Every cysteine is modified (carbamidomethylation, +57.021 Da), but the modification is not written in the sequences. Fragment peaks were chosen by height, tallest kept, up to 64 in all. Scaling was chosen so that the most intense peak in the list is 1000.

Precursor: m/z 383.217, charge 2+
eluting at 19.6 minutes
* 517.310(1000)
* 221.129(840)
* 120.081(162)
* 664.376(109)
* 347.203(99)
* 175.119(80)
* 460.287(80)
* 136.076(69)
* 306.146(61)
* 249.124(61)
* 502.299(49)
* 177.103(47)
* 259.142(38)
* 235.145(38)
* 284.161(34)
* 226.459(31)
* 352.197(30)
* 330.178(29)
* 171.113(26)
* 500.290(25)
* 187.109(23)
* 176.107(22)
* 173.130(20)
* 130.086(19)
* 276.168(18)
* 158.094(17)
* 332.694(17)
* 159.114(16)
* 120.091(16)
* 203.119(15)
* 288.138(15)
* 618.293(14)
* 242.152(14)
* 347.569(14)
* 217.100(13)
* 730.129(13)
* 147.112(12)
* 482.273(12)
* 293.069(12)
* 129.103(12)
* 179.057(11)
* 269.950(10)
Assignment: TFGLATR, almost certain, 99%
Modified residues: none
Monoisotopic mass: 764.4181 Da
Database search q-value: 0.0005
Stretches of unproven order: none
Peak identities:
* 517.310(1000) (y5)
* 221.129(840) (a2)
* 120.081(162) (immonium F)
* 664.376(109) (y6)
* 347.203(99) (y3)
* 175.119(80) (y1)
* 460.287(80) (y4)
* 136.076(69) (?)
* 306.146(61) (b3)
* 249.124(61) (b2)
* 502.299(49) (?)
* 177.103(47) (?)
* 259.142(38) (y2-NH3)
* 235.145(38) (?)
* 284.161(34) (?)
* 226.459(31) (?)
* 352.197(30) (?)
* 330.178(29) (y3-NH3)
* 171.113(26) (int GL)
* 500.290(25) (y5-NH3)
* 187.109(23) (?)
* 176.107(22) (?)
* 173.130(20) (?)
* 130.086(19) (?)
* 276.168(18) (y2)
* 158.094(17) (y1-NH3)
* 332.694(17) (y6++)
* 159.114(16) (?)
* 120.091(16) (?)
* 203.119(15) (?)
* 288.138(15) (b3-H2O)
* 618.293(14) (?)
* 242.152(14) (int GLA)
* 347.569(14) (?)
* 217.100(13) (?)
* 730.129(13) (?)
* 147.112(12) (?)
* 482.273(12) (?)
* 293.069(12) (?)
* 129.103(12) (?)
* 179.057(11) (?)
* 269.950(10) (?)

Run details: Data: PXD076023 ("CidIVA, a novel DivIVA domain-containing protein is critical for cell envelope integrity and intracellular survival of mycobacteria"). Digestion protease: trypsin. Mass spectrometer orbitrap, fragmentation HCD.